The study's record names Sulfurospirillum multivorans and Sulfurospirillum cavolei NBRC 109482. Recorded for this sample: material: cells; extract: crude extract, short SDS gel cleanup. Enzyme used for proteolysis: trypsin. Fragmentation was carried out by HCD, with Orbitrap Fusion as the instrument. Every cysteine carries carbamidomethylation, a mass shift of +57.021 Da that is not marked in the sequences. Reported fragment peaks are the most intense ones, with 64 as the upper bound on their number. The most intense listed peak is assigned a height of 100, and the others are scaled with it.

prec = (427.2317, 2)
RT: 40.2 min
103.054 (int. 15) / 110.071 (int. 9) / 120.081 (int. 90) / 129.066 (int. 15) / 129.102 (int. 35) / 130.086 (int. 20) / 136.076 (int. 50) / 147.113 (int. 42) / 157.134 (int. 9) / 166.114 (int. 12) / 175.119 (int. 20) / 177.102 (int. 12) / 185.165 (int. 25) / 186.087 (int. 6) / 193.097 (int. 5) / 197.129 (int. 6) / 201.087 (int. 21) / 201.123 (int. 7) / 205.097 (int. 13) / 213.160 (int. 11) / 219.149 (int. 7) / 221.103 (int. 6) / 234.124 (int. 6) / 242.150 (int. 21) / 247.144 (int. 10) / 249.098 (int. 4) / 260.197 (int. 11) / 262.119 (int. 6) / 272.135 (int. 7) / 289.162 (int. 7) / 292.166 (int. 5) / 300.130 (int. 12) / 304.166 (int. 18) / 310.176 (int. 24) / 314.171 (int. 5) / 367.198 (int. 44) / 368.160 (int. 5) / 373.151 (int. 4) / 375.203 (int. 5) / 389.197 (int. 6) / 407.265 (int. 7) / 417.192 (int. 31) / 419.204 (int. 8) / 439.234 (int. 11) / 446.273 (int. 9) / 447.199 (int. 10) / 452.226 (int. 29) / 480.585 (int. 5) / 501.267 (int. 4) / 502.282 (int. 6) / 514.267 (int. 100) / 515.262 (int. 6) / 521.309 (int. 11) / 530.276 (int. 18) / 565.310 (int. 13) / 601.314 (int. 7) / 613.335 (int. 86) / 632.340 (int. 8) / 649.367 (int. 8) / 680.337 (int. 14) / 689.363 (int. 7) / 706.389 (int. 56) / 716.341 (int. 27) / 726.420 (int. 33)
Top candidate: FGQNFLK (very high, 99%)
Formula: C41H60N10O10
Monoisotopic mass: 852.4494 Da
Intensity explained: 31%
Matched peaks:
147.113 y1
260.197 y2
407.265 y3
521.309 y4
649.367 y5
706.389 y6
205.097 b2
447.199 b4
129.102 y1-H2O
130.086 y1-NH3
632.340 y5-NH3
689.363 y6-NH3
177.102 a2
419.204 a4
300.130 internal-GQN
375.203 internal-NFL
120.081 imm(F)
Likely also present: RMEIADIYNR, 3+, precursor 427.55. Ions: y1 175.119, y2 289.162, b3 417.192, y3 452.226, b4 530.276, y4 565.310, b5 601.314, y5 680.337, b6 716.341